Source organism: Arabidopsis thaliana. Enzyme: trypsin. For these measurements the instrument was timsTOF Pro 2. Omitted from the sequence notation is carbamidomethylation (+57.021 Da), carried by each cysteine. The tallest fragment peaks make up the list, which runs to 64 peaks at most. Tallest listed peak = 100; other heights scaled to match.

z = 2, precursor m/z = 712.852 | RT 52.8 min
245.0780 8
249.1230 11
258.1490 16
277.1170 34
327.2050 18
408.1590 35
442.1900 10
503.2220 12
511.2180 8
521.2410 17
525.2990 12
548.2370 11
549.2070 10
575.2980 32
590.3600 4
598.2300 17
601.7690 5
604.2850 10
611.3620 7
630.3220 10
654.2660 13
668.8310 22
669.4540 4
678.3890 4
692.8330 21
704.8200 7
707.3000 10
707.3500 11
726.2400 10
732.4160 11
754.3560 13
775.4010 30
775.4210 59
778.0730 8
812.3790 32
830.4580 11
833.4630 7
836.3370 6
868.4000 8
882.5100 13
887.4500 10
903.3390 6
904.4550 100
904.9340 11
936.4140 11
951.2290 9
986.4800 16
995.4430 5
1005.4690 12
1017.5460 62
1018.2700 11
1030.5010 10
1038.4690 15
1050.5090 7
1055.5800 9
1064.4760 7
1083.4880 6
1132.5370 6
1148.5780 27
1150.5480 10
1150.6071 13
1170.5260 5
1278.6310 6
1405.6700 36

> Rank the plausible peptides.
FEMLEGEVLTEK (prob. 0.99)

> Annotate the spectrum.
904.4550 is y8; 1017.5460 is y9; 775.4210 is y7; 408.1590 is b3; 277.1170 is b2; 1148.5780 is y10; 521.2410 is b4; 258.1490 is y2-H2O; 249.1230 is a2; 630.3220 is y11-H2O++; 1030.5010 is b9-H2O; 707.3000 is b6; 887.4500 is y8-NH3; 836.3370 is b7

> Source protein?
Uncharacterized protein (AXX17_At2g42160, A0A178VN90), residues 934 to 945; it is shared, with other genes numbering 5.

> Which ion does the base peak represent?
m/z: 904.4550 | Ion: y8 | Description: the last 8 residues (EGEVLTEK), charge 1+

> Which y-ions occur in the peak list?
y7, y8, y9 and y10.

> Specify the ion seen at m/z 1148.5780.
At m/z 1148.5780: y10, corresponding to the last 10 residues (MLEGEVLTEK), charge 1+.